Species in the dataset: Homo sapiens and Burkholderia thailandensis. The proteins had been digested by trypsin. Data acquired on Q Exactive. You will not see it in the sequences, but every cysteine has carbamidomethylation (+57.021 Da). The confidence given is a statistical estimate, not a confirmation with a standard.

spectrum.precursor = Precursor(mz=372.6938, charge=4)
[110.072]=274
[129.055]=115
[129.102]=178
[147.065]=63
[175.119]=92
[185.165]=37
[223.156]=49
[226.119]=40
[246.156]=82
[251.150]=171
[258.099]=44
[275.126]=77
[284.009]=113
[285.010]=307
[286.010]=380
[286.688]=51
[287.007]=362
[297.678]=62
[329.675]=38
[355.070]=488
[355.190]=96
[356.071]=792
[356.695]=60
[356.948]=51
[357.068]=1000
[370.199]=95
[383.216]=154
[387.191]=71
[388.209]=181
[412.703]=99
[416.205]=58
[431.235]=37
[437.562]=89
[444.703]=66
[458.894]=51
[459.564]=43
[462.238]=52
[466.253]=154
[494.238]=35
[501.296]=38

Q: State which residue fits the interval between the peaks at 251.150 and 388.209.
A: Spacing 137.059 -> histidine (H), residue mass 137.059.

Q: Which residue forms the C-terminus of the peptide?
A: Arginine [R].

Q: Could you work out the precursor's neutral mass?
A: M = (m/z − 1.00728) × 4 = 1486.746 Da.

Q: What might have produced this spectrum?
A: LHHLVDDKM[Oxidation]HAR
How sure: 0.99
Other contenders: n/a

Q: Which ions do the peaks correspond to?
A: 110.072 [imm H] | 388.209 [b(3)] | 251.150 [b(2)] | 466.253 [y(4)-CH4SO] | 383.216 [y(3)] | 412.703 [y(7)-CH4SO++] | 355.190 [y(6)-CH4SO++] | 370.199 [b(3)-H2O] | 175.119 [y(1)] | 246.156 [y(2)] | 387.191 [y(6)++] | 444.703 [y(7)++] | 297.678 [y(5)-CH4SO++] | 356.695 [precursor-CH4SO++++] | 462.238 [y(8)-CH4SO++] | 458.894 [y(11)+++] | 356.948 [precursor-CH4SO++++ 13C] | 223.156 [a(2)] | 329.675 [y(5)++] | 501.296 [b(4)] | 494.238 [y(8)++]

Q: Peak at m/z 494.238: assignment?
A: m/z 494.238 corresponds to y(8)++, i.e. the last 8 residues (VDDKMHAR), charge 2+.

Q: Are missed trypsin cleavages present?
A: 1 (after K8).

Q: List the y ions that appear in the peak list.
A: y1, y2, y3, y5, y6, y7, y8 and y11.

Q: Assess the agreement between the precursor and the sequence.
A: m/z (calc) = 372.6939; error = -0.1 ppm.